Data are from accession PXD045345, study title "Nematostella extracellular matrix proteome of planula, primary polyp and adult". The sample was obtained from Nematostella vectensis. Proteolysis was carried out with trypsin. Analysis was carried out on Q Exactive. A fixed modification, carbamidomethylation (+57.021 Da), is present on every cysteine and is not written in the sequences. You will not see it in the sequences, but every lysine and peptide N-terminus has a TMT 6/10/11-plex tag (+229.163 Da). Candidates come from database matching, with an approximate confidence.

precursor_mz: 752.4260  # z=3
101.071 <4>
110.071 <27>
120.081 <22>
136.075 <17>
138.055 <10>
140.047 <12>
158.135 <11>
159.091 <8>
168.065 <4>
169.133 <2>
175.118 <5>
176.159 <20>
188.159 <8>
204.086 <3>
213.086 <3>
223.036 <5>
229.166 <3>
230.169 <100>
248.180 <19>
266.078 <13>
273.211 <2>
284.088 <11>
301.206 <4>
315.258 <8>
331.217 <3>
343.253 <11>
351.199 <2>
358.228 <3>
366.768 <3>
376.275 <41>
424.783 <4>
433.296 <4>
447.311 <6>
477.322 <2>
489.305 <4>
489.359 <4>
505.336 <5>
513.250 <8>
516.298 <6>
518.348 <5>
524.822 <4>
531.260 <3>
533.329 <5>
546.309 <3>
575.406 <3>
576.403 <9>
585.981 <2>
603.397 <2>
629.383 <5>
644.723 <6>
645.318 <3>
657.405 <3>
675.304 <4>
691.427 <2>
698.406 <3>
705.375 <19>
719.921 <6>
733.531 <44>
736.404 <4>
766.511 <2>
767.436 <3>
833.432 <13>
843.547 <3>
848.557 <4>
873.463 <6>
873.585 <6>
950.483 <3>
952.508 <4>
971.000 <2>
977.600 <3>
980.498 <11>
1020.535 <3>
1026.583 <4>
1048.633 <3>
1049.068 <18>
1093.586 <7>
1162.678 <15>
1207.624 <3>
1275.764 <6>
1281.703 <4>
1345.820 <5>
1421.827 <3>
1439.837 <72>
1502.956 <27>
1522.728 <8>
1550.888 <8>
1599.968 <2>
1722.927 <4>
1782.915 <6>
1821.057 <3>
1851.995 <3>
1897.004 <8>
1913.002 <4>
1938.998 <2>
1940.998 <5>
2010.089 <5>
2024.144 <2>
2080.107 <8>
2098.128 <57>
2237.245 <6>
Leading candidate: LW(+3.99)GDQFINAEDKK
How sure: highly likely, 90%
Could also be: none close
Monoisotopic mass: 2254.2566 Da; Bonds covered: 11 of 12; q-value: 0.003; Observed mass: 2254.256 Da
Peak identities:
101.071	immonium Q
120.081	immonium F
159.091	immonium W
230.169	whole tag
315.258	a1
343.253	b1
376.275	y1
424.783	y3 2+
489.305	y4 2+
505.336	a2
524.822	y5 2+
533.329	b2
629.383	y7-H2O 2+
705.375	b4
733.531	y2
767.436	y9-NH3 2+
833.432	b5
848.557	y3
952.508	a6
977.600	y4
980.498	b6
1048.633	y5
1093.586	b7
1162.678	y6
1207.624	b8
1275.764	y7
1522.728	b11
1550.888	y9
1722.927	y11
1913.002	y12